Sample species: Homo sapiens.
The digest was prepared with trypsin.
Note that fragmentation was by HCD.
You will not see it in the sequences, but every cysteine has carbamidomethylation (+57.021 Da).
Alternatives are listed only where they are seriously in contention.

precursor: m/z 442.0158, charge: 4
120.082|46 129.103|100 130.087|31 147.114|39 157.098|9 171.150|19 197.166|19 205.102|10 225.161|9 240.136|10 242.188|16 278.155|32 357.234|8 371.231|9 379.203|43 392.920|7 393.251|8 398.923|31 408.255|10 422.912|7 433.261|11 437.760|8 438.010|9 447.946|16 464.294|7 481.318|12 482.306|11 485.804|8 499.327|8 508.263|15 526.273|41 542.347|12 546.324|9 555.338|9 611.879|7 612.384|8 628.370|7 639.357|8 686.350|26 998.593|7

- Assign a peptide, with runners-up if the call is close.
  KLKELKKEELFTMK - 99%

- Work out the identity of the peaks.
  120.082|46[imm F] 129.103|100[y1-H2O] 130.087|31[y1-NH3] 147.114|39[y1] 157.098|9[none] 171.150|19[none] 197.166|19[none] 205.102|10[none] 225.161|9[b2-NH3] 240.136|10[none] 242.188|16[b2] 278.155|32[y2] 357.234|8[none] 371.231|9[int. LKE] 379.203|43[y3] 392.920|7[none] 393.251|8[none] 398.923|31[none] 408.255|10[none] 422.912|7[y10^3] 433.261|11[none] 437.760|8[parent-NH3^4] 438.010|9[parent-NH3^4 M+1] 447.946|16[none] 464.294|7[none] 481.318|12[b4-H2O] 482.306|11[b4-NH3] 485.804|8[none] 499.327|8[b4] 508.263|15[y4-H2O] 526.273|41[y4] 542.347|12[none] 546.324|9[y13^3] 555.338|9[b9-NH3^2] 611.879|7[b10-NH3^2] 612.384|8[b10-NH3^2 M+1] 628.370|7[none] 639.357|8[y5] 686.350|26[none] 998.593|7[none]

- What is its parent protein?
  PDZ domain-containing protein GIPC2 (GIPC2, Q8TF65), residues 181 to 194.